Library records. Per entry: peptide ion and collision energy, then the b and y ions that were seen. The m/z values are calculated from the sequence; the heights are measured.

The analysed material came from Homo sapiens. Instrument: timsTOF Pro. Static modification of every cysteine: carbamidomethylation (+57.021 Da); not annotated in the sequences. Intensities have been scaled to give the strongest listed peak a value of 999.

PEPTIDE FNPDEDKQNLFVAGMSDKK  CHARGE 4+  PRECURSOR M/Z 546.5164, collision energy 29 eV
333.1680	999	y6++
359.1714	580	b3
390.2347	521	y3
474.1983	171	b4
477.2667	487	y4
544.7358	785	b9++
601.2778	265	b10++
665.3287	905	y6
736.3658	615	y7
835.4342	367	y8
846.3628	948	b7
912.9435	751	y16++
974.4214	350	b8
982.5026	512	y9
1088.4644	598	b9
1209.6296	384	y11

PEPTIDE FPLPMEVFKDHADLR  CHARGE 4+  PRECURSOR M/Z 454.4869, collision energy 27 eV
288.2030	677	y2
306.1666	735	y5++
403.2299	528	y3
501.2618	793	y8++
611.3260	190	y5
680.8375	999	y11++
726.3529	165	y6
854.4479	405	y7

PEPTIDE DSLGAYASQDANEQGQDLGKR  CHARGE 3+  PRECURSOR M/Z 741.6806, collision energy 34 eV
316.1503	580	b3
360.2354	397	y3
373.1718	419	b4
444.2089	698	b5
473.3195	999	y4
588.3464	140	y5
665.8209	808	y12++
678.3093	81	b7
729.8502	536	y13++
773.3662	514	y14++
773.4265	316	y7
808.8848	698	y15++
890.4164	463	y16++
901.4850	66	y8
925.9350	676	y17++
954.4457	889	y18++
1030.5276	294	y9
1144.5706	206	y10
1215.6077	345	y11
1330.6346	389	y12

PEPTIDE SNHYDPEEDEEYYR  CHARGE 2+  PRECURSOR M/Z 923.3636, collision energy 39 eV
339.1411	999	b3
501.2456	908	y3
502.2045	757	b4
617.2314	494	b5
630.2882	303	y4
759.3308	469	y5
843.3268	151	b7
874.3577	146	y6
972.3694	141	b8
1003.4003	449	y7
1087.3964	217	b9
1132.4429	353	y8
1229.4957	267	y9
1344.5226	177	y10
1507.5859	177	y11

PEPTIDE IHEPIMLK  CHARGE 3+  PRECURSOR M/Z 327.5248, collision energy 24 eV
260.1969	999	y2
380.1928	858	b3
391.2374	530	y3
434.2415	902	y7++
477.2456	203	b4

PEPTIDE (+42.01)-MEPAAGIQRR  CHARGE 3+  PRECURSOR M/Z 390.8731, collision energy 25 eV
386.2328	807	y7++
434.7592	908	y8++
471.1908	838	b4
542.2279	666	b5
629.3842	999	y5
771.4584	686	y7

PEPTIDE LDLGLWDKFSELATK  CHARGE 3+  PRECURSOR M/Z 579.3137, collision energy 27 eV
229.1183	999	b2
319.1976	679	y3
342.2024	364	b3
432.2816	220	y4
462.2635	314	y8++
561.3243	283	y5
612.8166	434	y10++
648.3563	302	y6
697.8694	578	y12++
698.3872	635	b6
754.4114	547	y13++
795.4141	358	b14++
795.4247	478	y7
811.9249	327	y14++
1038.5466	302	y9

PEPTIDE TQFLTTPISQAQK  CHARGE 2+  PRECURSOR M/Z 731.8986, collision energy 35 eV
230.1135	312	b2
275.1714	197	y2
346.2085	271	y3
377.1819	259	b3
474.2671	118	y4
490.2660	158	b4
561.2991	89	y5
591.3137	158	b5
674.3832	111	y6
692.3614	128	b6
771.4359	999	y7
872.4836	158	y8
902.4982	113	b8
973.5313	444	y9
1086.6154	87	y10
1233.6837	162	y11

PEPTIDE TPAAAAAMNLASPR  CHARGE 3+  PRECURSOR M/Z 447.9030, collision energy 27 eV
270.1448	353	b3
272.1661	330	y5++
329.1876	335	y6++
341.1819	312	b4
359.2037	445	y3
412.2191	541	b5
430.2263	454	y8++
430.2408	999	y4
483.2562	678	b6
501.2635	151	y10++
543.3250	623	y5
554.2933	339	b7
657.3679	412	y6
685.3338	284	b8
788.4083	105	y7
799.3767	257	b9
859.4454	284	y8

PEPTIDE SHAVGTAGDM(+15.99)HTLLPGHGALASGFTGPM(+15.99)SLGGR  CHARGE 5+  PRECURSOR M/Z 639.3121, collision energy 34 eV
225.0982	562	b2
289.1619	390	y3
296.1353	286	b3
367.1867	276	y7++
395.2037	401	b4
398.6828	427	b9++
402.2459	390	y4
452.2252	473	b5
489.2780	245	y5
553.2729	406	b6
627.3008	52	y13++
636.3134	999	y6
647.7959	583	b13++
719.3614	349	y15++
733.3661	395	y7
781.3750	448	b16++
790.3876	338	y8
891.4353	401	y9
893.4387	437	y19++
943.3938	208	b10